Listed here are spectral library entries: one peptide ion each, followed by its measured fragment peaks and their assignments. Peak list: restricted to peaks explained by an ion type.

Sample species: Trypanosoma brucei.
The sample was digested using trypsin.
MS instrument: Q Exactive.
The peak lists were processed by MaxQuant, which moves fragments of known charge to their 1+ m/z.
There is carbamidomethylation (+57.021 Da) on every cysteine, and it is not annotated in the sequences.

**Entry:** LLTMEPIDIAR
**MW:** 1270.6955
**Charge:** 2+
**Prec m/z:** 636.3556
	[102.056,6] = immonium E
	[175.119,24] = y1+
	[199.181,51] = a2+
	[227.176,28] = b2+
	[310.213,8] = b3-H2O+
	[326.170,6] = internal PID
	[328.224,11] = b3+
	[359.240,16] = y3+
	[684.407,100] = y6+
	[795.435,10] = y7-H2O+
	[813.450,26] = y7+
	[944.489,35] = y8+
	[1045.538,58] = y9+
Est. probability: 99%

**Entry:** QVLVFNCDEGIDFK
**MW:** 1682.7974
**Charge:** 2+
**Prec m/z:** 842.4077
	[101.072,23] = a1+
	[102.056,13] = immonium E
	[120.081,100] = immonium F
	[129.103,52] = y1-H2O+
	[130.087,21] = y1-NH3+
	[133.043,8] = immonium C(cam)
	[143.118,14] = internal GI-CO
	[147.113,29] = y1+
	[171.113,12] = internal GI
	[185.165,25] = internal VL-CO
	[200.140,96] = a2+
	[210.124,34] = b2-H2O+
	[211.107,14] = b2-NH3+
	[213.160,26] = internal VL
	[228.134,79] = b2+
	[286.140,18] = internal GID
	[294.182,45] = y2+
	[323.210,32] = b3-H2O+
	[324.193,30] = b3-NH3+
	[341.219,60] = b3+
	[409.208,20] = y3+
	[422.274,8] = b4-H2O+
	[579.313,28] = y5+
	[708.352,23] = y6+
	[823.388,9] = y7+
	[833.414,15] = prec-H2O++
	[983.410,20] = y8+
	[1097.451,36] = y9+
	[1244.519,50] = y10+
	[1343.586,28] = y11+
	[1372.625,10] = b12-H2O+
	[1456.656,19] = y12+
Est. probability: 99%

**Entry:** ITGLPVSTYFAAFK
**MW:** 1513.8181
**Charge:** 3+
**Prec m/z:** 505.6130
	[120.081,82] = immonium F
	[129.103,23] = y1-H2O+
	[130.087,11] = y1-NH3+
	[136.076,100] = immonium Y
	[143.082,7] = internal AA
	[147.113,23] = y1+
	[187.145,31] = a2+
	[197.129,29] = b2-H2O+
	[215.139,22] = b2+
	[219.113,15] = internal FA
	[254.150,28] = b3-H2O+
	[266.151,16] = internal PVS-H2O
	[272.161,30] = b3+
	[283.146,11] = internal YF-CO
	[284.161,11] = internal PVS
	[290.151,24] = internal FAA
	[294.182,42] = y2+
	[311.140,11] = internal YF
	[357.250,38] = a4+
	[365.221,23] = y3+
	[369.214,17] = internal TGLP
	[382.176,11] = internal YFA
	[385.244,27] = b4+
	[436.258,43] = y4+
	[482.298,21] = b5+
	[583.325,75] = y5+
	[746.388,54] = y6+
	[847.436,23] = y7+
	[934.467,52] = y8+
	[1112.577,7] = y10-H2O+
Est. probability: 99%

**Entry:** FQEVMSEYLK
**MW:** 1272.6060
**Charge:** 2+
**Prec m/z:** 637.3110
	[102.055,6] = immonium E
	[104.053,2] = immonium M
	[120.081,100] = immonium F
	[129.103,14] = y1-H2O+
	[130.087,9] = y1-NH3+
	[136.076,8] = immonium Y
	[147.113,14] = y1+
	[201.123,7] = internal EV-CO
	[229.118,6] = internal EV
	[258.110,3] = internal QE
	[259.108,15] = b2-NH3+
	[260.197,5] = y2+
	[276.135,25] = b2+
	[330.111,2] = internal MSE-H2O
	[348.121,2] = internal MSE
	[380.147,4] = internal SEY
	[388.148,5] = b3-NH3+
	[405.176,12] = b3+
	[423.261,10] = y3+
	[552.303,3] = y4+
	[639.336,13] = y5+
	[770.377,22] = y6+
	[869.442,16] = y7+
	[980.475,3] = y8-H2O+
	[998.487,39] = y8+
	[1108.536,10] = y9-H2O+
Est. probability: 99%